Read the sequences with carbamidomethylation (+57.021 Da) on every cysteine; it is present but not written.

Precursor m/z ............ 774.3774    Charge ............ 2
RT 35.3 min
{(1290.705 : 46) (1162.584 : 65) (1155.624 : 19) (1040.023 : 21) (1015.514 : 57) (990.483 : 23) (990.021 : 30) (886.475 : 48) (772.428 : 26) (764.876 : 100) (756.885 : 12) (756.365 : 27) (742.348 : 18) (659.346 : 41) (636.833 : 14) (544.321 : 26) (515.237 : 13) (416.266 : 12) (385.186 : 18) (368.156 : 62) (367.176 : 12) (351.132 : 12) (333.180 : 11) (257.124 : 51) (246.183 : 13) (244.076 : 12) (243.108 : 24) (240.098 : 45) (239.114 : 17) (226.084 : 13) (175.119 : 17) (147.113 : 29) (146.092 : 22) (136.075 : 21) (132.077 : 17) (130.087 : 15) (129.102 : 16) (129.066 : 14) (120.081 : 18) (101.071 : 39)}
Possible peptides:
#1 QQQFENLDQQLR isolated at M+1 (90%)
Modifications: none | Molecular formula: C65H103N21O23 | Calculated monoisotopic mass: 1545.7536 Da | Species: Homo sapiens
Peaks accounted for: 175.119 -> y1; 416.266 -> y3; 544.321 -> y4; 659.346 -> y5; 772.428 -> y6; 886.475 -> y7; 1015.514 -> y8; 1162.584 -> y9; 257.124 -> b2; 385.186 -> b3; 239.114 -> b2-H2O; 240.098 -> b2-NH3; 367.176 -> b3-H2O; 368.156 -> b3-NH3; 101.071 -> a1; 764.876 -> prec-H2O 2+; 120.081 -> imm. F

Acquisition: The sample is from Homo sapiens. The protease used was trypsin. Fragmentation was carried out by HCD.